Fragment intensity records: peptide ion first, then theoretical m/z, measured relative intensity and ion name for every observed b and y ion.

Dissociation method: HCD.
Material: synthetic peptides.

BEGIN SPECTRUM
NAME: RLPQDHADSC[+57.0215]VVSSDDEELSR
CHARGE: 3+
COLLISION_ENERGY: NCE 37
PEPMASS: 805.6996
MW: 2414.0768
175.119 (rel. 31) (y1)
262.151 (rel. 9) (y2)
270.192 (rel. 15) (b2)
374.198 (rel. 50) (b6^2)
375.235 (rel. 12) (y3)
409.717 (rel. 30) (b7^2)
467.230 (rel. 100) (b8^2)
495.304 (rel. 7) (b4)
504.278 (rel. 13) (y4)
510.746 (rel. 39) (b9^2)
590.762 (rel. 38) (b10^2)
610.331 (rel. 49) (b5)
633.320 (rel. 34) (y5)
640.296 (rel. 11) (b11^2)
747.390 (rel. 14) (b6)
748.347 (rel. 28) (y6)
863.374 (rel. 12) (y7)
933.454 (rel. 14) (b8)
950.406 (rel. 29) (y8)
1037.438 (rel. 81) (y9)
1136.507 (rel. 46) (y10)
1180.516 (rel. 6) (b10)
1235.575 (rel. 14) (y11)
1482.638 (rel. 7) (y13)
END SPECTRUM

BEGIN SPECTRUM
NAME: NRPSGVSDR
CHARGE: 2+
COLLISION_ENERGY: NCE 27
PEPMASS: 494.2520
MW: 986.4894
175.119 (rel. 98) (y1)
271.151 (rel. 48) (b2)
359.180 (rel. 18) (y7^2)
437.230 (rel. 7) (y8^2)
533.268 (rel. 6) (y5)
611.326 (rel. 16) (b6)
698.358 (rel. 9) (b7)
717.353 (rel. 100) (y7)
813.385 (rel. 100) (b8)
END SPECTRUM

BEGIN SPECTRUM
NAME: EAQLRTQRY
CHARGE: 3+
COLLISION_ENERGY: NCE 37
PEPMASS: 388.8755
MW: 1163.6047
182.081 (rel. 74) (y1)
338.182 (rel. 47) (y2)
362.198 (rel. 56) (y5^2)
418.741 (rel. 95) (y6^2)
482.770 (rel. 65) (y7^2)
518.288 (rel. 39) (y8^2)
567.289 (rel. 100) (y4)
END SPECTRUM

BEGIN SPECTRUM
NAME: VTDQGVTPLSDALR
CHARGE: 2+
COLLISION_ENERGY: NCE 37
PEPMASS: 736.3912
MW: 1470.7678
175.119 (rel. 21) (y1)
201.123 (rel. 23) (b2)
288.203 (rel. 4) (y2)
316.150 (rel. 4) (b3)
359.240 (rel. 41) (y3)
386.222 (rel. 3) (y7^2)
444.209 (rel. 2) (b4)
474.267 (rel. 4) (y4)
501.230 (rel. 7) (b5)
561.299 (rel. 11) (y5)
674.383 (rel. 5) (y6)
771.436 (rel. 100) (y7)
872.484 (rel. 81) (y8)
971.552 (rel. 21) (y9)
1028.573 (rel. 61) (y10)
1156.632 (rel. 8) (y11)
1271.659 (rel. 13) (y12)
1372.707 (rel. 2) (y13)
END SPECTRUM

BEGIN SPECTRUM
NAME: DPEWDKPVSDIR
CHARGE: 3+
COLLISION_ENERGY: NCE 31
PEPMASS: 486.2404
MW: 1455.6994
175.119 (rel. 12) (y1)
213.087 (rel. 27) (b2)
245.635 (rel. 2) (y4^2)
288.203 (rel. 90) (y2)
342.130 (rel. 22) (b3)
343.695 (rel. 24) (y6^2)
403.230 (rel. 8) (y3)
407.743 (rel. 17) (y7^2)
434.695 (rel. 3) (b7^2)
465.256 (rel. 9) (y8^2)
490.262 (rel. 56) (y4)
527.746 (rel. 4) (b9^2)
528.209 (rel. 7) (b4)
558.296 (rel. 29) (y9^2)
589.330 (rel. 24) (y5)
622.817 (rel. 22) (y10^2)
643.236 (rel. 3) (b5)
671.344 (rel. 4) (y11^2)
686.383 (rel. 100) (y6)
771.331 (rel. 1) (b6)
814.478 (rel. 6) (y7)
929.505 (rel. 7) (y8)
END SPECTRUM

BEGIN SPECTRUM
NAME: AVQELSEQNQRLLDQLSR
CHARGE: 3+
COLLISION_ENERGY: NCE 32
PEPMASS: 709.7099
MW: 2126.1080
171.113 (rel. 19) (b2)
175.119 (rel. 7) (y1)
262.151 (rel. 2) (y2)
299.171 (rel. 15) (b3)
428.214 (rel. 13) (b4)
500.799 (rel. 2) (y8^2)
503.294 (rel. 37) (y4)
541.298 (rel. 1) (b5)
564.828 (rel. 5) (y9^2)
618.321 (rel. 9) (y5)
621.849 (rel. 9) (y10^2)
685.879 (rel. 24) (y11^2)
731.405 (rel. 6) (y6)
750.400 (rel. 22) (y12^2)
793.916 (rel. 100) (y13^2)
844.489 (rel. 5) (y7)
850.458 (rel. 64) (y14^2)
914.979 (rel. 67) (y15^2)
979.008 (rel. 51) (y16^2)
END SPECTRUM

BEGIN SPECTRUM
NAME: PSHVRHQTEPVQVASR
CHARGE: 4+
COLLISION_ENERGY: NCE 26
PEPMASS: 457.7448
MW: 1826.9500
175.119 (rel. 16) (y1)
262.151 (rel. 17) (y2)
333.188 (rel. 66) (y3)
358.181 (rel. 9) (b9^3)
390.532 (rel. 83) (b10^3)
421.219 (rel. 32) (b4)
432.257 (rel. 100) (y4)
472.246 (rel. 7) (b8^2)
536.768 (rel. 75) (b9^2)
560.315 (rel. 63) (y5)
585.294 (rel. 96) (b10^2)
626.326 (rel. 10) (y11^2)
634.828 (rel. 94) (b11^2)
698.858 (rel. 41) (b12^2)
END SPECTRUM

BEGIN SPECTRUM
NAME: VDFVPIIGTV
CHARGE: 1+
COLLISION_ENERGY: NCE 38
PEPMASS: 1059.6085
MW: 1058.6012
118.086 (rel. 3) (y1)
215.103 (rel. 71) (b2)
219.134 (rel. 15) (y2)
276.155 (rel. 9) (y3)
362.171 (rel. 100) (b3)
389.239 (rel. 9) (y4)
461.239 (rel. 6) (b4)
502.324 (rel. 2) (y5)
558.292 (rel. 7) (b5)
599.376 (rel. 15) (y6)
671.376 (rel. 1) (b6)
END SPECTRUM

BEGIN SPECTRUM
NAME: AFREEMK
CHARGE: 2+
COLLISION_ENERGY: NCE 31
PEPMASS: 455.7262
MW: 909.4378
147.113 (rel. 56) (y1)
219.113 (rel. 2) (b2)
278.153 (rel. 23) (y2)
317.153 (rel. 4) (b5^2)
375.214 (rel. 6) (b3)
407.196 (rel. 2) (y3)
420.208 (rel. 5) (y6^2)
504.257 (rel. 11) (b4)
633.299 (rel. 100) (b5)
692.340 (rel. 8) (y5)
764.340 (rel. 43) (b6)
839.408 (rel. 4) (y6)
END SPECTRUM

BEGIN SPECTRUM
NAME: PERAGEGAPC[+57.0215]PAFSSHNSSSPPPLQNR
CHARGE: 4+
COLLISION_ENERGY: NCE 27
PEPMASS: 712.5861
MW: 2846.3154
175.119 (rel. 2) (y1)
227.103 (rel. 1) (b2)
289.162 (rel. 2) (y2)
314.182 (rel. 3) (y5^2)
320.656 (rel. 4) (b6^2)
349.167 (rel. 5) (b7^2)
362.709 (rel. 22) (y6^2)
383.204 (rel. 1) (b3)
384.685 (rel. 20) (b8^2)
411.235 (rel. 72) (y7^2)
417.220 (rel. 3) (y3)
433.212 (rel. 18) (b9^2)
454.241 (rel. 1) (b4)
454.751 (rel. 2) (y8^2)
511.262 (rel. 1) (b5)
513.227 (rel. 32) (b10^2)
530.305 (rel. 2) (y4)
561.753 (rel. 2) (b11^2)
597.272 (rel. 6) (b12^2)
608.299 (rel. 5) (y17^3)
618.273 (rel. 1) (b18^3)
627.357 (rel. 31) (y5)
640.305 (rel. 5) (b6)
661.643 (rel. 1) (y18^3)
667.334 (rel. 2) (y12^2)
670.806 (rel. 2) (b13^2)
676.294 (rel. 2) (b20^3)
693.994 (rel. 25) (y19^3)
697.326 (rel. 11) (b7)
710.850 (rel. 2) (y13^2)
714.322 (rel. 2) (b14^2)
724.410 (rel. 38) (y6)
754.366 (rel. 5) (y14^2)
768.363 (rel. 100) (b8)
811.041 (rel. 2) (b24^3)
821.463 (rel. 33) (y7)
826.368 (rel. 1) (b16^2)
827.900 (rel. 10) (y15^2)
863.419 (rel. 5) (y16^2)
865.416 (rel. 1) (b9)
874.414 (rel. 1) (y25^3)
883.389 (rel. 2) (b17^2)
908.495 (rel. 8) (y8)
911.945 (rel. 81) (y17^2)
926.905 (rel. 1) (b18^2)
970.421 (rel. 4) (b19^2)
991.961 (rel. 8) (y18^2)
995.527 (rel. 4) (y9)
1013.937 (rel. 13) (b20^2)
1025.447 (rel. 10) (b10)
1040.487 (rel. 9) (y19^2)
1082.559 (rel. 4) (y10)
1196.602 (rel. 3) (y11)
END SPECTRUM

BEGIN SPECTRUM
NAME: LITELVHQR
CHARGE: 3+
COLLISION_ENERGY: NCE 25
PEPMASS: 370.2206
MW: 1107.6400
175.119 (rel. 48) (y1)
227.175 (rel. 11) (b2)
303.178 (rel. 11) (y2)
326.698 (rel. 23) (y5^2)
391.219 (rel. 13) (y6^2)
440.236 (rel. 42) (y3)
441.743 (rel. 100) (y7^2)
498.285 (rel. 18) (y8^2)
539.305 (rel. 42) (y4)
652.389 (rel. 44) (y5)
781.432 (rel. 15) (y6)
882.479 (rel. 4) (y7)
END SPECTRUM